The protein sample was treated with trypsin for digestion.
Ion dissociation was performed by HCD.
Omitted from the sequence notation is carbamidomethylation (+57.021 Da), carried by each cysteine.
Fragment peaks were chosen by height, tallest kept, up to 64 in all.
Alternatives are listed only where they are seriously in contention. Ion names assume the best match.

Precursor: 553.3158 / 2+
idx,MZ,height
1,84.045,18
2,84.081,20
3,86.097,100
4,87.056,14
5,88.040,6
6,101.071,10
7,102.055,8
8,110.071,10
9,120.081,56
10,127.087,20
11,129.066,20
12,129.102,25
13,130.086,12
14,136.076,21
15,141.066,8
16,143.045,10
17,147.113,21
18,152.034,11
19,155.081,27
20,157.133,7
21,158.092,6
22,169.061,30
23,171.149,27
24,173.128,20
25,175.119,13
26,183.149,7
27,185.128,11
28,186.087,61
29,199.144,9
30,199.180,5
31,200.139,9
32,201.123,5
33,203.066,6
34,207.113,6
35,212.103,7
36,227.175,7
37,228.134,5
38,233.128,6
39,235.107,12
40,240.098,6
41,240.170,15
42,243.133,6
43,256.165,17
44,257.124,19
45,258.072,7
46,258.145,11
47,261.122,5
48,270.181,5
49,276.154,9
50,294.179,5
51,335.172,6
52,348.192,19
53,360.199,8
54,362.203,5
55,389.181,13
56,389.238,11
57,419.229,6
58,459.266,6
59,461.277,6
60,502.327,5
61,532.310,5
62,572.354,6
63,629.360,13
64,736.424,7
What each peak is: imm. E-H2O = 84.045; imm. K-NH3 = 84.081; imm. L/I = 86.097; imm. Q = 101.071; imm. E = 102.055; y1-H2O+ = 129.102; y1-NH3+ = 130.086; imm. Y = 136.076; y1+ = 147.113; a2+ = 158.092; b2-NH3+ = 169.061; b2+ = 186.087; b3-NH3+ = 240.098; internal-ALA = 256.165; b3+ = 257.124; y2-H2O+ = 258.145; y2+ = 276.154; internal-LAY = 348.192; y6-NH3++ = 360.199; y3+ = 389.238; internal-ALAY = 419.229; internal-LAYL = 461.277; y4+ = 502.327; y6+ = 736.424
Peptide: GQALAYLLEK
Certainty: high
PTMs: none
Molecular formula: C51H84N12O15
Monoisotopic mass: 1104.6179 Da
Share of listed intensity explained: 51%
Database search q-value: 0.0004
Precursor neutral mass: 1104.617 Da